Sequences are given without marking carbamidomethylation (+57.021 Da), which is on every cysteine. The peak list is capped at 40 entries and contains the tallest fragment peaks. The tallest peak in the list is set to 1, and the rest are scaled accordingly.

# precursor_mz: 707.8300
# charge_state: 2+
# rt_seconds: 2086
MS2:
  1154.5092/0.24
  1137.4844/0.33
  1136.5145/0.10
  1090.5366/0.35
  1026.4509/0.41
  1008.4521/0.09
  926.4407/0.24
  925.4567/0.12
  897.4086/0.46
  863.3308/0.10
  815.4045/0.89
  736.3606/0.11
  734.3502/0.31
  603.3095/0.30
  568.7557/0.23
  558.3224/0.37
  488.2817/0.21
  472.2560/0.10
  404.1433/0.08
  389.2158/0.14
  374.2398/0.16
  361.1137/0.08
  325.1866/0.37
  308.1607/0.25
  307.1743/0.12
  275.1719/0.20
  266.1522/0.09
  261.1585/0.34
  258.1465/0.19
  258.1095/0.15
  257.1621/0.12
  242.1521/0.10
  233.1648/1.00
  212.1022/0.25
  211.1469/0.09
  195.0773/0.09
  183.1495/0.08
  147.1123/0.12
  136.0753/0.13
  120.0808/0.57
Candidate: FLQEYMDNVQK
Match confidence: probable
Alternatives: -
Modified residues: none
Mass error: -10.2 ppm
Matched intensity: 61%
Cleavages seen: 9 of 10
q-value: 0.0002
Residues whose order the peaks leave open: F1-L2
Ions assigned: imm. F 120.0808; imm. Y 136.0753; y1+ 147.1123; a2+ 233.1648; y2-H2O+ 257.1621; internal-QE 258.1095; y2-NH3+ 258.1465; b2+ 261.1585; y2+ 275.1719; internal-MDN 361.1137; y3+ 374.2398; b3+ 389.2158; y4+ 488.2817; y9-H2O++ 568.7557; y5+ 603.3095; y6+ 734.3502; y7+ 897.4086; y8-H2O+ 1008.4521; y8+ 1026.4509; y9-H2O+ 1136.5145; y9-NH3+ 1137.4844; y9+ 1154.5092
Likely also present: NPLFQPCPSLNK, charge 2, m/z 707.86; its peaks: b2+ 212.1022; b3+ 325.1866; b4+ 472.2560; y5+ 558.3224; y7+ 815.4045; y9+ 1090.5366

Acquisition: The biological material was derived from Bos taurus. Sample details: strain: Holstein; material: rumen epithelium. Proteolytic enzyme: trypsin. Instrument used: Q Exactive HF. Fragmentation used: HCD.